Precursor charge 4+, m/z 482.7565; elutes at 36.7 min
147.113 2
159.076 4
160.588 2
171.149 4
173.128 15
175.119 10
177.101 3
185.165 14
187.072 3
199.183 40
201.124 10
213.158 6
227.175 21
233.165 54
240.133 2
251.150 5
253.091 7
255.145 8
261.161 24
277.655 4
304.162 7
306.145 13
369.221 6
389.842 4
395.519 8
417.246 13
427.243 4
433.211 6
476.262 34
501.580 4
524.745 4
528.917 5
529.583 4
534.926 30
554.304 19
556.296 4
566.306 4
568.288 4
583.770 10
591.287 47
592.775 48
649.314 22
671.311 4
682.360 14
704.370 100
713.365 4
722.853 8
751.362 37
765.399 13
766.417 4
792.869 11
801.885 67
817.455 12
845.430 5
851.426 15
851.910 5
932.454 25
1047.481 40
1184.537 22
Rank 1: ILVTGFLHDSYQHLER
Reliability: secure
Elemental formula: C88H134N24O25
Error: +0.9 ppm
Matched intensity: 69%
Measured neutral mass: 1926.997 Da
Order not fixed by the main ion series: none
Fragment matches: y1 at 175.119; y2 at 304.162; y3 at 417.246; y4 at 554.304; y4++ at 277.655; y5 at 682.360; y6 at 845.430; y7 at 932.454; y8 at 1047.481; y9 at 1184.537; y9++ at 592.775; y9+++ at 395.519; y10++ at 649.314; y10+++ at 433.211; y11++ at 722.853; y12++ at 751.362; y13++ at 801.885; y13+++ at 534.926; y14++ at 851.426; b2 at 227.175; y9-H2O++ at 583.770; y13-H2O++ at 792.869; a2 at 199.183; int. TG at 159.076; int. VT-CO at 173.128; int. LV-CO at 185.165; int. VT at 201.124; int. LV at 213.158; int. FL-CO at 233.165; int. LH at 251.150; int. HD at 253.091; int. FL at 261.161; int. TGF at 306.145

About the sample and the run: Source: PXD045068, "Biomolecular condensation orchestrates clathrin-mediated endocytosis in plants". The biological material was derived from Arabidopsis thaliana. The sample: strain: PSB-D; material: cell suspension culture. Proteolysis: trypsin. The experiment used Q Exactive as its mass spectrometer.